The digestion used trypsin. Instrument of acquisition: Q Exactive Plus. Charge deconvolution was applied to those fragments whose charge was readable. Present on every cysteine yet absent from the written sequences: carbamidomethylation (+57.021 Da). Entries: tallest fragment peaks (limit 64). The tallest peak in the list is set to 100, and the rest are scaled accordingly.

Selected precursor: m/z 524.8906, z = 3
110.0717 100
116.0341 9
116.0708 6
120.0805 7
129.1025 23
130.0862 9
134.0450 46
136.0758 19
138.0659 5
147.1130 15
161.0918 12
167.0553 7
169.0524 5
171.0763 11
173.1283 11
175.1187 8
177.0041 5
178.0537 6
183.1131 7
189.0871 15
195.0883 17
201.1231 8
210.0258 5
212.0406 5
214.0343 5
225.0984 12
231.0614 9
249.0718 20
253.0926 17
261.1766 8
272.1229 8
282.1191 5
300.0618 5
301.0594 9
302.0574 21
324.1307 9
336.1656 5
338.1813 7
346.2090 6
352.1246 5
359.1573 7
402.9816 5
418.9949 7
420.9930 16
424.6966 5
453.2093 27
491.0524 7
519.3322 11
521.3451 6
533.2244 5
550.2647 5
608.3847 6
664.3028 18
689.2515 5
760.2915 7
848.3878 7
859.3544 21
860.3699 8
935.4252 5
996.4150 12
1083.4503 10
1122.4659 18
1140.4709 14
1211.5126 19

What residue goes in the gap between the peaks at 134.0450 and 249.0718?
Measured gap 115.0268 versus residue mass 115.0269: a match to aspartate (D).

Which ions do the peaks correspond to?
110.0717 imm(H); 116.0341 y1-H2O; 134.0450 y1; 136.0758 imm(Y); 195.0883 b2; 225.0984 internal HS; 231.0614 y2-H2O; 249.0718 y2; 282.1191 b3; 533.2244 b10-H2O^2; 689.2515 b6; 760.2915 b7; 859.3544 b8; 996.4150 b9; 1083.4503 b10; 1122.4659 b11-H2O; 1140.4709 b11; 1211.5126 b12

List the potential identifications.
HGSYEN(deam)AVHSGALDD [0.95]

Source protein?
T-complex protein 1 subunit alpha (Tcp1, P11983), residues 542 to 556.

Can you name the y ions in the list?
y1 and y2.

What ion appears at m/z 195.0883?
It is b2 at m/z 195.0883: the first 2 residues (HG), charge 1+.

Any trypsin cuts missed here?
No.